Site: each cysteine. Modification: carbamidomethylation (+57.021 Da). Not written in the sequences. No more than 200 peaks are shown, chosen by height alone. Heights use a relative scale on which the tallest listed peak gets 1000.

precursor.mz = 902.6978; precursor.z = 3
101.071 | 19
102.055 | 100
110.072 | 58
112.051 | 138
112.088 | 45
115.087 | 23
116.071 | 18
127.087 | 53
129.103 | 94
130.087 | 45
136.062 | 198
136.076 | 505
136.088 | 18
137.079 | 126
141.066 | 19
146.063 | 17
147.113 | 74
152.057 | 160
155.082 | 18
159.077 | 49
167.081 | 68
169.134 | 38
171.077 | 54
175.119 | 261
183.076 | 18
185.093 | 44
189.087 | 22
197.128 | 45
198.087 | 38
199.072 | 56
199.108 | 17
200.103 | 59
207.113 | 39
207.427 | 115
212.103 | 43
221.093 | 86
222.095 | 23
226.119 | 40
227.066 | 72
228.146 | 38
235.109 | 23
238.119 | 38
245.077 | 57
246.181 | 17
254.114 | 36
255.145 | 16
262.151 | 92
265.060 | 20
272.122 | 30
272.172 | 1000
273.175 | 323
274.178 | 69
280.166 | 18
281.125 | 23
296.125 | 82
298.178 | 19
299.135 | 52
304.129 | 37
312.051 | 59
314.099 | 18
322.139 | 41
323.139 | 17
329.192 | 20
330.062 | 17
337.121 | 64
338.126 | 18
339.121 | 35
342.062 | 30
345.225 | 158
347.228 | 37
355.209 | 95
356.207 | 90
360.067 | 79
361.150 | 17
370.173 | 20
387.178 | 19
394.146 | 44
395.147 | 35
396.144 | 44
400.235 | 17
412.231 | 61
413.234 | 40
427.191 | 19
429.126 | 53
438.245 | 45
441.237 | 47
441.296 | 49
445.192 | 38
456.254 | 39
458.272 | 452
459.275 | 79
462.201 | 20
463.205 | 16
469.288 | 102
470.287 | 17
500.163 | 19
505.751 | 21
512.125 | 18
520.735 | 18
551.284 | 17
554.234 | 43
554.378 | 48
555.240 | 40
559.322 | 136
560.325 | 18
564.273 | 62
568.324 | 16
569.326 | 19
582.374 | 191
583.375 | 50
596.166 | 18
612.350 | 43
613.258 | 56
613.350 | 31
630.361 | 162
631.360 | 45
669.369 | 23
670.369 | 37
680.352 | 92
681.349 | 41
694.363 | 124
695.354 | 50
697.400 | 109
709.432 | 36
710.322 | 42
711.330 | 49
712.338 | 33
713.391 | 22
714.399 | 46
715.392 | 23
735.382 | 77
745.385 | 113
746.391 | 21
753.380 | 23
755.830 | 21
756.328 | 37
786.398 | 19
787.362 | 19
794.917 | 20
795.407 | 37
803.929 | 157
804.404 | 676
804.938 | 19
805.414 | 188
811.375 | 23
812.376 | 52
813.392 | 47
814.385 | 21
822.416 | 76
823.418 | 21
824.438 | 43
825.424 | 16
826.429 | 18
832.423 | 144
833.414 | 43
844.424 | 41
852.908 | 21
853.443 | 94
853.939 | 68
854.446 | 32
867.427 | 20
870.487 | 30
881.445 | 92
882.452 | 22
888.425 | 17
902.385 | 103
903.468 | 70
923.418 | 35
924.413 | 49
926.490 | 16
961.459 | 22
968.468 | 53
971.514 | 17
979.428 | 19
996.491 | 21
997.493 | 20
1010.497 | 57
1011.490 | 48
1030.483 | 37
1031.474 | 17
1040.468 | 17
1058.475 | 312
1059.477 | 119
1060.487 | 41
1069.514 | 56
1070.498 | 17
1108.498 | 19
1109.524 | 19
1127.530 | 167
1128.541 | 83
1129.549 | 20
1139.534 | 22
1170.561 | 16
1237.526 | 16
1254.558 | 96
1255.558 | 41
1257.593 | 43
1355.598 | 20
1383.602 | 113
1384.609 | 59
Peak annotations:
101.07  Imm-Q
102.06  Imm-E
112.09  Imm-R-NH3
175.12  y1
228.15  b2
262.15  y2
280.17  y5^2
298.18  int. TPV
356.21  b3
441.30  a4
458.27  y4
459.28  y4+i
469.29  b4
470.29  b4+i
505.75  b9-H3PO4^2
554.38  a5
559.32  y5
560.33  y5+i
564.27  y11-H3PO4^2
582.37  b5
583.38  b5+i
612.35  y6-H2O
613.26  y11^2
613.35  y6-H2O+i
630.36  y6
631.36  y6+i
697.40  b6
745.39  y7
746.39  y7+i
832.42  y8
881.45  b8-H3PO4
882.45  b8-H3PO4+i
961.46  y9
979.43  b8
1010.50  b9-H3PO4
1030.48  y10-H3PO4
1127.53  y11-H3PO4
1128.54  y11-H3PO4+i
1129.55  y11-H3PO4+2i
1139.53  b10-H3PO4
1237.53  b10
1254.56  b11-H3PO4
1255.56  b11-H3PO4+i
1383.60  b12-H3PO4
1384.61  b12-H3PO4+i
Top hit: RAQIIDS[+79.9663]DEEDEPS[+79.9663]ESDATPVSR, near certain, 98%
Modified residues: phosphorylation on S7 and phosphorylation on S14
Elemental formula: C102H166N30O52P2
Precursor mass error: -1.0 ppm
Cleavages seen: 16 of 22
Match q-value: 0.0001
Stretches of unproven order: R1-A2, S7-D8, D11-E12, P13-S14, P20-V21

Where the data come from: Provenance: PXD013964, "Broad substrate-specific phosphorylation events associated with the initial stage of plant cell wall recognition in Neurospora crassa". The biological material was derived from Neurospora crassa. Protease for the digest: trypsin. Acquired on Q Exactive.